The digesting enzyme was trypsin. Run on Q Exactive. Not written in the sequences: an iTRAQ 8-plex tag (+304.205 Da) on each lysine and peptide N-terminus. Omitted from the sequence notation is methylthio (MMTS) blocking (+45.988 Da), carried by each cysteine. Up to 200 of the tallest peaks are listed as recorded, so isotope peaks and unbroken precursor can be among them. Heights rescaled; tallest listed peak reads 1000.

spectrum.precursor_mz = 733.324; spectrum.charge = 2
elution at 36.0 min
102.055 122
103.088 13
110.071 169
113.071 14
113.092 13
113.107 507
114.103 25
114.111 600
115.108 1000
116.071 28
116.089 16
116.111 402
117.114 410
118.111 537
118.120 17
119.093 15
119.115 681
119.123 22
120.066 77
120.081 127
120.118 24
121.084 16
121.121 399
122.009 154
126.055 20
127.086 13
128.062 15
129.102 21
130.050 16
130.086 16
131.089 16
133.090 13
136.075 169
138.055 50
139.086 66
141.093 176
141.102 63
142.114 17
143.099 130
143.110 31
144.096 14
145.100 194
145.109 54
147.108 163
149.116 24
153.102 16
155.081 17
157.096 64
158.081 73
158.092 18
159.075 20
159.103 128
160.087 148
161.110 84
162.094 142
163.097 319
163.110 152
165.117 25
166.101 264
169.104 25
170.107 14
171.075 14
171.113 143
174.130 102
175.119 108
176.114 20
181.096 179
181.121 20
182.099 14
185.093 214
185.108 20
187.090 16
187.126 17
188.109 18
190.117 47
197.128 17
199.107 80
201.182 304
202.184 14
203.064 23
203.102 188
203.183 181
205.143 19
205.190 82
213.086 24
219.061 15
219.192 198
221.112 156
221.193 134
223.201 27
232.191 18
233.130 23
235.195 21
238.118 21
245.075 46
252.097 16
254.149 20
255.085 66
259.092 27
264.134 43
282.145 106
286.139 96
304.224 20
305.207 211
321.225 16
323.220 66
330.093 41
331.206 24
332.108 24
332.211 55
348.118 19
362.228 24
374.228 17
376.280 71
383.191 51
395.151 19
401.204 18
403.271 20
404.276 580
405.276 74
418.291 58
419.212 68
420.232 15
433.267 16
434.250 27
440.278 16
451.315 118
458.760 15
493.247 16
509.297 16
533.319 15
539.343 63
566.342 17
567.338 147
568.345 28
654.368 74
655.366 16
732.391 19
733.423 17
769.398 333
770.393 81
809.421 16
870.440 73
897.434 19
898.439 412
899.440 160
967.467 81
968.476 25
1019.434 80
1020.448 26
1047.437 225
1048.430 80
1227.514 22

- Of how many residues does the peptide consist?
  The peptide is 10 residues long.

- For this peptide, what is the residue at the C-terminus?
  Threonine, i.e. T.

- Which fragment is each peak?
  102.055 y(1)-H2O | 113.107 tag reporter | 114.103 tag reporter | 114.111 tag reporter | 115.108 tag reporter | 116.111 tag reporter | 117.114 tag reporter | 118.111 tag reporter | 118.120 tag reporter | 119.115 tag reporter | 120.118 tag reporter | 121.121 tag reporter | 136.075 immonium Y | 203.102 y(2)-H2O | 221.112 y(2) | 332.108 internal-SDE | 376.280 a(1) | 401.204 y(4)-H2O | 404.276 b(1) | 405.276 b(1) M+1 | 419.212 y(4) | 539.343 a(2) | 567.338 b(2) | 568.345 b(2) M+1 | 654.368 b(3) | 655.366 b(3) M+1 | 769.398 b(4) | 870.440 a(5) | 898.439 b(5) | 899.440 b(5) M+1 | 1019.434 a(6) | 1047.437 b(6) | 1227.514 b(8)-H2O

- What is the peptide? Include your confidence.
  - VYSDECPTTT (prob. 0.99)